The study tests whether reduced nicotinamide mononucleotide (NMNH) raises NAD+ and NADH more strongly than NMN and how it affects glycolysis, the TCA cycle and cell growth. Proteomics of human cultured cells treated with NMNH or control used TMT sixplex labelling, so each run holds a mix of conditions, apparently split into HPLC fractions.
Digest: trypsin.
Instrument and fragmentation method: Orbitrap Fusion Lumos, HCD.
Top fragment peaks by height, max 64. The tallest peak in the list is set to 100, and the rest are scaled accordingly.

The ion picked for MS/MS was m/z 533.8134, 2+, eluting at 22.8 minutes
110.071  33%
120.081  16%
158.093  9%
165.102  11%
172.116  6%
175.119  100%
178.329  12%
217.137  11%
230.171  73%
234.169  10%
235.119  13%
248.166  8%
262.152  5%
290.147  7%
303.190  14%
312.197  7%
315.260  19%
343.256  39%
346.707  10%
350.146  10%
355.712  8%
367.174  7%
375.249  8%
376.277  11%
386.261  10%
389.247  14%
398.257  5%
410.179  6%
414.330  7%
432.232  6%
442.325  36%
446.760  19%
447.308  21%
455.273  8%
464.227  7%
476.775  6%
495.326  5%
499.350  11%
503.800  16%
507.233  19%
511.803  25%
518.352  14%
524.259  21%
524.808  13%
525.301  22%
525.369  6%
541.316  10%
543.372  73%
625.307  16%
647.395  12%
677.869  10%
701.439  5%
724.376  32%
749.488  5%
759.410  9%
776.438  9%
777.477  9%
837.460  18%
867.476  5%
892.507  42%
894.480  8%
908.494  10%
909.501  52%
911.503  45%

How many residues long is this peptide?
It contains 7 residues.

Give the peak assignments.
175.119 [y1 +R], 290.147 [y2 +D], 524.259 [y4 +PH], 625.307 [y5 +T], 724.376 [y6 +V], 343.256 [b1 +[+229.1629]-L], 442.325 [b2 +V], 543.372 [b3 +T], 777.477 [b5 +PH], 389.247 [b5++], 892.507 [b6 +D], 446.760 [b6++], 158.093 [y1-NH3], 410.179 [y3-NH3], 507.233 [y4-NH3], 315.260 [a1], 414.330 [a2], 749.488 [a5], 524.808 [prec-H2O++], 525.301 [prec-NH3++], 235.119 [PH internal], 350.146 [PHD internal], 110.071 [imm H], 230.171 [whole tag]

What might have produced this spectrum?
[+229.1629]-LVTPHDR (0.90)

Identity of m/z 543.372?
m/z 543.372 is b3: the first 3 residues (LVT), charge 1+.

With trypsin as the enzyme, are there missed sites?
No.